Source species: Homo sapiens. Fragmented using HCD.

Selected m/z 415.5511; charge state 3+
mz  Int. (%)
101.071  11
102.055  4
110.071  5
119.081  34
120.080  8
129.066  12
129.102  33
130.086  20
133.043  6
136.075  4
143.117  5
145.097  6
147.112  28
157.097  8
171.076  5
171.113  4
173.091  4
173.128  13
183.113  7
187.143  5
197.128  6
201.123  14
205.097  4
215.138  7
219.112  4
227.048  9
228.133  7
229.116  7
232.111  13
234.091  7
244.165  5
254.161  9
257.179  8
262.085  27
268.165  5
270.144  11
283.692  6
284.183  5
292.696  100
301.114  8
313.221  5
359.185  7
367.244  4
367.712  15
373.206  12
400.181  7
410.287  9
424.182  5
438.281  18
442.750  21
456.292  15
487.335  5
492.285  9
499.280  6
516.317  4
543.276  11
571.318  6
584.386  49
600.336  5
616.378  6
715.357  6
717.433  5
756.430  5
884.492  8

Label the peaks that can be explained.
147.11: y1, 487.34: y4, 584.39: y5, 292.70: y5++, 756.43: y7, 884.49: y9, 442.75: y9++, 492.29: y10++, 262.09: b2, 129.10: y1-H2O, 130.09: y1-NH3, 201.12: y2-NH3, 313.22: y3-H2O, 284.18: y5-NH3++, 234.09: a2, 101.07: int GA-CO, 129.07: int GA, 157.10: int VG, 228.13: int VGA, 254.16: int PR, 301.11: int GAGD, 367.24: int PRL, 438.28: int PRLA, 133.04: imm C(cam)

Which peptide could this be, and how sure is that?
TC[+57.0215]VGAGDPRLAK
Posterior probability: 99%

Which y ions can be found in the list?
y1, y4, y5, y7, y9 and y10.

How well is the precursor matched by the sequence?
-2.3 ppm, based on a calculated m/z of 415.5520.

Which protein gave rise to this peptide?
Regulator of nonsense transcripts 1 (UPF1, Q92900), residues 627 to 638.

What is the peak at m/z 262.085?
The ion b2 accounts for m/z 262.085: the first 2 residues (TC), charge 1+.